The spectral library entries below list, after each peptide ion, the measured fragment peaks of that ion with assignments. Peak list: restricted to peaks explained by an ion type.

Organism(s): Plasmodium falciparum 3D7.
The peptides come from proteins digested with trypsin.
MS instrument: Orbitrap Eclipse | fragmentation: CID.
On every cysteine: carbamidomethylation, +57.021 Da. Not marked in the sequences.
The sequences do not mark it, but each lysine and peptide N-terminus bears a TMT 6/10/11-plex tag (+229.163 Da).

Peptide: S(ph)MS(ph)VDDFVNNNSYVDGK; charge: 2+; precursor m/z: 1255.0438
430.232 12 b2-98
433.297 100 y2
548.324 21 y3
597.231 13 b3-98
647.393 15 y4
696.300 27 b4-98
810.456 13 y5
811.326 45 b5-98
897.489 19 y6
909.303 21 b5
926.353 55 b6-98
1011.532 17 y7
1012.534 18 y7 isotope
1024.331 28 b6
1073.422 12 b7-98
1125.576 21 y8
1171.396 11 b7
1172.491 20 b8-98
1173.493 26 b8-98 isotope
1222.589 14 y9-17
1239.617 46 y9
1240.619 56 y9 isotope
1286.533 11 b9-98
1287.539 12 b9-98 isotope
1338.685 18 y10
1339.688 26 y10 isotope
1468.738 21 y11-17
1485.754 56 y11
1583.766 18 y12-17
1600.780 38 y12
1715.808 23 y13
1978.807 17 b15-98
Certainty: very strong, 99%

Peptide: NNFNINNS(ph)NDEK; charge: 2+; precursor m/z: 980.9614
376.276 22 y1
458.256 13 b2
487.308 17 y2-18
505.319 100 y2
577.330 10 a3
605.325 15 b3
719.368 25 b4
734.389 20 y4
803.410 18 y5-98
832.452 34 b5
946.495 20 b6
947.497 23 b6 isotope
1031.496 23 y7-98
1032.500 28 y7-98 isotope
1060.539 16 b7
1129.562 12 b8-98
1258.623 10 y9-98
1358.630 28 b10-98
Certainty: very strong, 99%